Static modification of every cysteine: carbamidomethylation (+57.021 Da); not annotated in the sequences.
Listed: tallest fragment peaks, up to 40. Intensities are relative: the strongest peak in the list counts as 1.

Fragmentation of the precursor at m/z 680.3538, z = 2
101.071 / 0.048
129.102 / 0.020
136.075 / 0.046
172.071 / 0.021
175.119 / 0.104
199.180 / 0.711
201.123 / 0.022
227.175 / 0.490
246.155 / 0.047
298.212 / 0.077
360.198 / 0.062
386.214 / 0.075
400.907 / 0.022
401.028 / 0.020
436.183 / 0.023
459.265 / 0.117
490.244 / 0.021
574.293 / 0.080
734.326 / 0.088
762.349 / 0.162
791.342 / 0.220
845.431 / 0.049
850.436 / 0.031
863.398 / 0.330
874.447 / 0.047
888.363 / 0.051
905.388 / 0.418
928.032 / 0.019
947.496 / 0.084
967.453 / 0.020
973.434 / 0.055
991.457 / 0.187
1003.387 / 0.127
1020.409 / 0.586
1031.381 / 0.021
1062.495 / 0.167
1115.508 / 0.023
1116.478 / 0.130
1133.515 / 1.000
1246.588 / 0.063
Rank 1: LIAAQTGTNWER, 99%
Share of listed intensity explained: 39% | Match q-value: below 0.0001 | Source protein: Ubiquitin-like protein 5 (G4LVJ7) | Location: 30-41 | Organism: Schistosoma mansoni | Measured neutral mass: 1358.693 Da | Residues the ladder does not order: G7-N9, W10-E11
Interpreted peaks: 101.071 -> immonium Q; 175.119 -> y1+; 199.180 -> a2+; 227.175 -> b2+; 298.212 -> b3+; 490.244 -> y3+; 762.349 -> y6+; 863.398 -> y7+; 991.457 -> y8+; 1062.495 -> y9+
Probably co-isolated: ILLDNGCDVNAR (2+), giving 246.155 -> y2+; 360.198 -> y3+; 459.265 -> y4+; 574.293 -> y5+; 734.326 -> y6+; 791.342 -> y7+; 905.388 -> y8+; 1020.409 -> y9+; 1246.588 -> y11+

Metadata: The biological material was derived from Schistosoma mansoni. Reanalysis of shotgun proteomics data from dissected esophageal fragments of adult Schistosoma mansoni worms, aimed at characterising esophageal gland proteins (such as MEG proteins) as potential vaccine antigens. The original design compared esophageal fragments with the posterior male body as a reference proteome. The sample: material: esophageal fragment of adult worm; time: adult, 45 days after mouse infection. Proteolysis was carried out with trypsin. Instrument | Q Exactive HF.